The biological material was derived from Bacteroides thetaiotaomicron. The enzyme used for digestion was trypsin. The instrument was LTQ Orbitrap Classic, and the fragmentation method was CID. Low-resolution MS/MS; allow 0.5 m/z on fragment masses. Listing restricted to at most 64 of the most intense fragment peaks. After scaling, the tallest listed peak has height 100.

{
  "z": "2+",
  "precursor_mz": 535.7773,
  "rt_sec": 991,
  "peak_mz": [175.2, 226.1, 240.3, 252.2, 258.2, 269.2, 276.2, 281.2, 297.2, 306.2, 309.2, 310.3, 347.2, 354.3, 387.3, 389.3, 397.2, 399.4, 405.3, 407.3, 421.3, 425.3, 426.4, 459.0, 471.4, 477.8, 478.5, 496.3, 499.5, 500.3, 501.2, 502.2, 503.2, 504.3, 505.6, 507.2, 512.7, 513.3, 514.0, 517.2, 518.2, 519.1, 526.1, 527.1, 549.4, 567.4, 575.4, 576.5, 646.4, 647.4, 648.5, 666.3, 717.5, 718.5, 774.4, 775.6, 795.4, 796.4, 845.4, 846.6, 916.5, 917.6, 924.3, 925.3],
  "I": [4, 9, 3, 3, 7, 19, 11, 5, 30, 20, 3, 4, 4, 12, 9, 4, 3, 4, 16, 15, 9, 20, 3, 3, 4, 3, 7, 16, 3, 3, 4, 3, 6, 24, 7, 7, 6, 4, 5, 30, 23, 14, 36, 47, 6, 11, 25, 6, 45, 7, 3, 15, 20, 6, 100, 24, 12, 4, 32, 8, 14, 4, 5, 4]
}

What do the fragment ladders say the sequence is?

The neutral mass of the precursor (m/z 535.7773, 2+) is 1069.540 Da.

y series | from C-terminus | start H2O + H+ (19.018):
y2 276.2: +257.2 = a gap consistent with A + W, or E + K/Q, or R + T
y3 405.3: +129.1 = E
y4 504.3: +99.0 = V
y5 575.4: +71.1 = A
y6 646.4: +71.0 = A
y7 717.5: +71.1 = A
y8 774.4: +56.9 = G
y9 845.4: +71.0 = A
y10 916.5: +71.1 = A
Delta (MH+ - last y): 154.0 = a gap consistent with G + P

With a proton (1.007) as the starting point, the b ladder from the N-terminus reads:
b ion 226.1: +225.1 = a gap consistent with K/Q + P
b ion 297.2: +71.1 = A
b ion 354.3: +57.1 = G
b ion 425.3: +71.0 = A
b ion 496.3: +71.0 = A
b ion 567.4: +71.1 = A
b ion 666.3: +98.9 = V
b ion 795.4: +129.1 = E
MH+ less water exceeds the last b ion by 257.1, corresponding to a gap consistent with A + W, or E + K/Q, or R + T

That gives {154.0}AAGAAAVE{257.2}; these steps do not settle the rest.

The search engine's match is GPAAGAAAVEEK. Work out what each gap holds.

154.0 = GP (calculated 154.074)
257.2 = EK (calculated 257.138)
The peptide's calculated mass is 1069.540 Da.

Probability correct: 99%
What each peak is: 774.4: y_8 | 527.1: p-H2O++ | 646.4: y_6 | 845.4: y_9 | 297.2: b_4 | 575.4: y_5 | 504.3: y_4 | 775.6: y_8 M+1 | 717.5: y_7 | 425.3: b_6 | 269.2: a_4 | 496.3: b_7 | 405.3: y_3 | 666.3: b_9 | 407.3: b_6-H2O | 916.5: y_10 | 795.4: b_10 | 354.3: b_5 | 276.2: y_2 | 567.4: b_8 | 387.3: y_3-H2O | 226.1: b_3 | 846.6: y_9 M+1 | 258.2: y_2-H2O | 647.4: y_6 M+1 | 718.5: y_7 M+1 | 549.4: b_8-H2O | 576.5: y_5 M+1 | 917.6: y_10 M+1 | 796.4: b_10 M+1 | 426.4: b_6 M+1 | 397.2: a_6